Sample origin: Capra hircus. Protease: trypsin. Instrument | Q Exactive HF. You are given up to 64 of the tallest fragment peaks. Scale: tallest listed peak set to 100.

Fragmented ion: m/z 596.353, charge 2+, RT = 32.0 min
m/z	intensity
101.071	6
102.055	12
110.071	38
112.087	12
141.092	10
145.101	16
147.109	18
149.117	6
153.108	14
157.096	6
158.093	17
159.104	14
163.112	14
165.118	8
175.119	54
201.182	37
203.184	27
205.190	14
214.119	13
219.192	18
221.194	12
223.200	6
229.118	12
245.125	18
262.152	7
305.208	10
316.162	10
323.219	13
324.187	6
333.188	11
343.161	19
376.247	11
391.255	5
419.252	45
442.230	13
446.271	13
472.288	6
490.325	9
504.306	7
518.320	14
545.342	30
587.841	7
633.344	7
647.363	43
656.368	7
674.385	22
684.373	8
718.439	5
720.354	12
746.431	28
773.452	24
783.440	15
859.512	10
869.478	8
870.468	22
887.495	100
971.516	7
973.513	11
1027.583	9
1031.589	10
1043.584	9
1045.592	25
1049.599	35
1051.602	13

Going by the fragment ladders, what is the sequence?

The 2+ precursor at m/z 596.353 corresponds to a neutral mass of 1190.691 Da.

y ions, from the C-terminus, starting at water plus a proton (19.018):
y1 175.119: +156.101 = R
y2 262.152: +87.033 = S
y3 333.188: +71.036 = A
y4 446.271: +113.083 = L/I
y5 545.342: +99.071 = V
y6 674.385: +129.043 = E
y7 773.452: +99.067 = V
Delta mass, final y ion to intact peptide (MH+): 418.25 = N with the terminal +304.21

b series read N-terminus first; origin at a proton (1.007):
b1 419.252: +418.245 = N with the terminal +304.21
b2 518.320: +99.068 = V
b3 647.363: +129.043 = E
b4 746.431: +99.068 = V
b5 859.512: +113.081 = L/I
From the final b ion to the full peptide (MH+, water subtracted): 314.18 = a gap, not read here

Answer: the peptide is (+304.21)-NVEVLASR, with calculated mass 1190.693 Da. The ladders do not distinguish L from I.

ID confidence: confident
Matched peaks: y1 (175.12) | b1 (419.25) | b3 (647.36) | y5 (545.34) | b4 (746.43) | y7 (773.45) | y6 (674.39) | y2-NH3 (245.13) | y1-NH3 (158.09) | b2 (518.32) | y4 (446.27) | E immonium (102.06) | R-NH3 immonium (112.09) | y3 (333.19) | b5 (859.51) | y3-NH3 (316.16) | a2 (490.33) | parent-NH3(2+) (587.84) | y2 (262.15) | y6-H2O (656.37) | a4 (718.44) | a1 (391.26)